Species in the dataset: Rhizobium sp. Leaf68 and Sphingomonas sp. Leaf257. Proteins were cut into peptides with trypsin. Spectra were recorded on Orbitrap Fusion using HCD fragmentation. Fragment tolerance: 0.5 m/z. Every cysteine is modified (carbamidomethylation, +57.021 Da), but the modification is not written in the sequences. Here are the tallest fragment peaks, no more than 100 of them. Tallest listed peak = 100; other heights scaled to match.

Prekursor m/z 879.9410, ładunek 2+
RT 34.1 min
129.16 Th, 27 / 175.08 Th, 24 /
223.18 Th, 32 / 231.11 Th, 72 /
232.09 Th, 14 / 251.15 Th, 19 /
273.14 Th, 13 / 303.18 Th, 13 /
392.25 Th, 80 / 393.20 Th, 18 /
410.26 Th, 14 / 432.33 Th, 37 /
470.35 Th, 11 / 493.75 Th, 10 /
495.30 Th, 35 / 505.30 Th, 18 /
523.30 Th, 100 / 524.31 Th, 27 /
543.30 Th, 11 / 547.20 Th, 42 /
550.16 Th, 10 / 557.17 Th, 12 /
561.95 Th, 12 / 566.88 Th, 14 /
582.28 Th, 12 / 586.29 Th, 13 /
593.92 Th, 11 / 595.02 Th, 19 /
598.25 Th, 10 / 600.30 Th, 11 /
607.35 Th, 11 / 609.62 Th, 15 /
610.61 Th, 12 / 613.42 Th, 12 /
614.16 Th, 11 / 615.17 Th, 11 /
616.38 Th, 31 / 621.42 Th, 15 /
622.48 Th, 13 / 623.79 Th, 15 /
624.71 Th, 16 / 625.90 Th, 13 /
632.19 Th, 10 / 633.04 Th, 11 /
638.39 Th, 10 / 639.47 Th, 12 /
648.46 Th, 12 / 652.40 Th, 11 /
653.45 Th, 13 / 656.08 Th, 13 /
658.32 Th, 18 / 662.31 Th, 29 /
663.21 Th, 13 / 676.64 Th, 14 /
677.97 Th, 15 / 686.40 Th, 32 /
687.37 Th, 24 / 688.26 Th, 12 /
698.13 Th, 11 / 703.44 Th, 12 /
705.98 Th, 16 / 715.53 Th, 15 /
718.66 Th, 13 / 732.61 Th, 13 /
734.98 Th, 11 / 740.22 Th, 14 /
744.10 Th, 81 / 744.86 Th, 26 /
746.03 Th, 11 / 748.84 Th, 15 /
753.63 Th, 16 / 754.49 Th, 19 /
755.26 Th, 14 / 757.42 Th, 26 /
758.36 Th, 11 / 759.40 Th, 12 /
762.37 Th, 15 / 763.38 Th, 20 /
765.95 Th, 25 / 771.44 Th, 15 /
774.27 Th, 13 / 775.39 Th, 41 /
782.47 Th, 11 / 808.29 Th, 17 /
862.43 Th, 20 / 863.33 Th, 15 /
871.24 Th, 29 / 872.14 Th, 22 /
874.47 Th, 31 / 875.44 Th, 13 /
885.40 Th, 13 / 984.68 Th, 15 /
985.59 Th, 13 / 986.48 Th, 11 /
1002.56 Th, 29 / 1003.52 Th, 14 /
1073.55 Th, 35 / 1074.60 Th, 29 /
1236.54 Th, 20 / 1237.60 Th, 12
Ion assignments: 175.08 (y1+), 273.14 (b3+), 303.18 (y3+), 392.25 (b4-H2O+), 410.26 (b4+), 432.33 (y4+), 495.30 (a5+), 505.30 (b5-H2O+), 523.30 (b5+), 524.31 (b5+ M+1), 547.20 (y5+), 662.31 (y6+), 663.21 (y6+ M+1), 686.40 (b6+), 744.10 (y13++), 757.42 (b7+), 775.39 (y7+), 871.24 (precursor-H2O++), 874.47 (y8+), 875.44 (y8+ M+1), 885.40 (b8+), 1002.56 (y9+), 1003.52 (y9+ M+1), 1073.55 (y10+), 1074.60 (y10+ M+1), 1236.54 (y11+), 1237.60 (y11+ M+1)
Putative peptide: SGKHIYAQVIDDEAGR, probability 99%
Modifications: none
Source protein: Large ribosomal subunit protein uL18 (rplR, A0A147ITB0)
Protein positions: 34-49
Order not fixed by the main ion series: S1-K3, A14-G15